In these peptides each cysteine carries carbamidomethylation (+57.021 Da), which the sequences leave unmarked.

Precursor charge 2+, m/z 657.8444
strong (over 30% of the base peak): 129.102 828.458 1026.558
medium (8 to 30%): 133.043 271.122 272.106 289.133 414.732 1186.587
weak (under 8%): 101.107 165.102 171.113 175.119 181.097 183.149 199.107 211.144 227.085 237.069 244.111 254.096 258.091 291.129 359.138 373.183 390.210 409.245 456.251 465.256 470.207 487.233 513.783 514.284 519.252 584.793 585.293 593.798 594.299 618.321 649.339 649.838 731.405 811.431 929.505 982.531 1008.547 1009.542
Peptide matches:
  KCPTPIVENTR (99%)
Modified residues: only the fixed ones; Calculated monoisotopic mass: 1313.6762 Da; Intensity explained: 84%; Cleavages seen: 9 of 10; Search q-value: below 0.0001; Order not shown by the fragments: N9-T10
Explained peaks:
  1026.56 y9
  828.46 y7
  289.13 b2
  272.11 b2-NH3
  271.12 b2-H2O
  1186.59 y10
  133.04 imm. C(cam)
  414.73 y7²⁺
  359.14 CPT internal
  618.32 y5
  594.30 y10²⁺ isotope
  929.51 y8
  593.80 y10²⁺
  1009.54 y9-H2O isotope
  199.11 PT internal
  519.25 y4
  390.21 y3
  1008.55 y9-H2O
  731.41 y6
  258.09 CP internal
  171.11 PT-CO internal
  649.84 precursor-NH3²⁺ isotope
  649.34 precursor-NH3²⁺
  514.28 y9²⁺ isotope
  465.26 y8²⁺
  470.21 b4-NH3
  175.12 y1
  181.10 PT-H2O internal
  584.79 y10-H2O²⁺
  183.15 PI-CO internal
  513.78 y9²⁺
  101.11 a1
  456.25 y8-H2O²⁺
  211.14 PI internal
  811.43 y7-NH3
  487.23 b4
  409.25 PTPI internal
  373.18 y3-NH3

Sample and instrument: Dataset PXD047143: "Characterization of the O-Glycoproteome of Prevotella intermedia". The biological material was derived from Prevotella intermedia ATCC 25611 = DSM 20706. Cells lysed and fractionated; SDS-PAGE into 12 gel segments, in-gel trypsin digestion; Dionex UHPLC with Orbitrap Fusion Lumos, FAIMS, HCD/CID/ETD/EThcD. Peptides were generated by digestion with trypsin. Spectra were acquired on Orbitrap Fusion Lumos.